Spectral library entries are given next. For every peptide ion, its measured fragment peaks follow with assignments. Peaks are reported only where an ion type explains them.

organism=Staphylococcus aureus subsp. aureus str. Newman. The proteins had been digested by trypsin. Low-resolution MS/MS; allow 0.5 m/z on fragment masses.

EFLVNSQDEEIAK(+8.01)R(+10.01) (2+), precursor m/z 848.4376
mass=277.02;height=77 [b2]
mass=372.09;height=130 [b3-H2O]
mass=390.21;height=95 [b3]
mass=392.24;height=101 [y3]
mass=505.44;height=131 [y4]
mass=595.48;height=64 [y10-H2O²⁺]
mass=604.36;height=277 [y10²⁺]
mass=634.37;height=95 [y5]
mass=653.92;height=311 [y11²⁺]
mass=701.64;height=52 [y12-H2O²⁺]
mass=710.40;height=531 [y12²⁺]
mass=763.46;height=418 [y6]
mass=784.21;height=109 [y13²⁺]
mass=839.32;height=1000 [p-H2O²⁺]
mass=878.49;height=257 [y7]
mass=933.47;height=78 [b8]
mass=989.65;height=49 [y8-NH3]
mass=1006.63;height=214 [y8]
mass=1075.54;height=50 [y9-H2O]
mass=1093.57;height=462 [y9]
mass=1094.62;height=103 [y9 iso1]
mass=1189.68;height=120 [y10-H2O]
mass=1190.59;height=173 [y10-NH3]
mass=1207.63;height=829 [y10]
mass=1208.64;height=155 [y10 iso1]
mass=1289.81;height=56 [y11-NH3]
mass=1304.72;height=66 [b11]
mass=1306.71;height=185 [y11]
Estimated confidence: 99%

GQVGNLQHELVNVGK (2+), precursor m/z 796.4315
mass=417.30;height=317 [y4]
mass=552.37;height=390 [b6-NH3]
mass=629.56;height=530 [y6]
mass=654.45;height=356 [y12²⁺]
mass=695.07;height=755 [b13²⁺ or y13-H2O²⁺]
mass=703.99;height=1000 [y13²⁺]
mass=895.67;height=507 [y8]
mass=963.68;height=325 [b9]
mass=1076.80;height=316 [b10]
mass=1136.75;height=339 [y10]
mass=1175.78;height=758 [b11]
mass=1289.79;height=424 [b12]
mass=1307.89;height=306 [y12]
mass=1388.95;height=797 [b13]
Estimated confidence: 99%